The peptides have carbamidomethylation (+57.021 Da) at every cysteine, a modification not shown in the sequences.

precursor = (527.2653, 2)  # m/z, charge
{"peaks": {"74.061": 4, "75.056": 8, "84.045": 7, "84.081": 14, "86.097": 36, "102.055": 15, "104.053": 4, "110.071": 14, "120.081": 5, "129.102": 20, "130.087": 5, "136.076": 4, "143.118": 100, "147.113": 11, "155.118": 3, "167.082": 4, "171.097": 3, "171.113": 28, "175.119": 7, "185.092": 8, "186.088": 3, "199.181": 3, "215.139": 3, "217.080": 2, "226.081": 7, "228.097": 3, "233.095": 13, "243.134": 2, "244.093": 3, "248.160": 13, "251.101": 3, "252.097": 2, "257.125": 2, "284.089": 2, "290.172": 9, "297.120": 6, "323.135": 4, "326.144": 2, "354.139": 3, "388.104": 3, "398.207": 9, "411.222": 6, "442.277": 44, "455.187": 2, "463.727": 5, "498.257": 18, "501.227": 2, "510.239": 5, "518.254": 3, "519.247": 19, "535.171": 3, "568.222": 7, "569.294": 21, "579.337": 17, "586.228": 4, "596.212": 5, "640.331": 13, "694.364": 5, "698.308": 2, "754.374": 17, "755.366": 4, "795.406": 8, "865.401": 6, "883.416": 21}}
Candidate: GIENAASYTK, probability 99%
Modified residues: none
Precursor mass error: +2.1 ppm
Matched intensity: 60%
Bond coverage: 8 of 9
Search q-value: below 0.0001
Order not fixed by the main ion series: G1-I2
Fragment ions:
  147.113 y1
  248.160 y2
  411.222 y3
  498.257 y4
  569.294 y5
  640.331 y6
  754.374 y7
  883.416 y8
  171.113 b2
  129.102 y1-H2O
  130.087 y1-NH3
  865.401 y8-H2O
  143.118 a2
  186.088 internal NA
  215.139 internal IE-CO
  226.081 internal EN-H2O
  243.134 internal IE
  244.093 internal EN
  251.101 internal SY
  257.125 internal NAA
  74.061 immonium T
  84.045 immonium E-H2O
  84.081 immonium K-NH3
  86.097 immonium L/I
  102.055 immonium E
  136.076 immonium Y

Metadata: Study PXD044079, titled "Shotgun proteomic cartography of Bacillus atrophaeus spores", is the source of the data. organism=Bacillus atrophaeus ATCC 9372. Experimental condition: strain: ATCC 9372; material: spores; extract: SDS-PAGE single band, trypsin digest. Protein digestion was performed with trypsin. MS instrument: Q Exactive HF.